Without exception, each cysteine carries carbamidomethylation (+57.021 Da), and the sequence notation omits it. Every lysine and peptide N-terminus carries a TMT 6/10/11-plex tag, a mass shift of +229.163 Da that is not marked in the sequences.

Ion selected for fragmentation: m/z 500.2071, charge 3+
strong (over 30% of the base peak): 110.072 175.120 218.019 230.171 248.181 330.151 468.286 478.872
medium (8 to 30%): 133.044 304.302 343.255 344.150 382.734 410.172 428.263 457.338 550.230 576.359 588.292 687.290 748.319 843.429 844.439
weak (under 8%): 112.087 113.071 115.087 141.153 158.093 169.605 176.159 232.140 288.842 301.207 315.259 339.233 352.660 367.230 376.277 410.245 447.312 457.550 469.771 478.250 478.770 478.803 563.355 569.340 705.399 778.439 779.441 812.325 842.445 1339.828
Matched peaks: 175.120 y1; 232.140 y2; 812.325 y6; 550.230 b2; 687.290 b3; 344.150 b3^2+; 158.093 y1-17; 428.263 y4-64; 588.292 y5-64; 748.319 y6-64; 478.872 precursor-64^3+; 110.072 Imm-H; 112.087 Imm-R-17; 133.044 Imm-C(cam); 230.171 whole tag
ID: CCHCCM[+15.9949]LGR - 0.95
Chemical formula: C53[13C]4H96N19[15N]O17S5
Monoisotopic mass: 1497.5970 Da
Share of listed intensity explained: 38%
Cleavages seen: 4 of 8
Protein match: Fibulin-1 (Fbln1, D3ZQ25)
Protein positions: 109-117
Taxon: Rattus norvegicus
Measured neutral mass: 1497.599 Da
Order not shown by the fragments: C1-C2, C4-L7

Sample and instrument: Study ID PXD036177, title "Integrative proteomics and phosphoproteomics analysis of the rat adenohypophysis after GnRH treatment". The sample was obtained from Rattus norvegicus. Sample details: material: adenohypophysis; multiplexed conditions: negative control and GnRH (gonadorelin) treated. Proteolysis was carried out with trypsin. MS2 spectra: HCD, acquired on Q Exactive HF.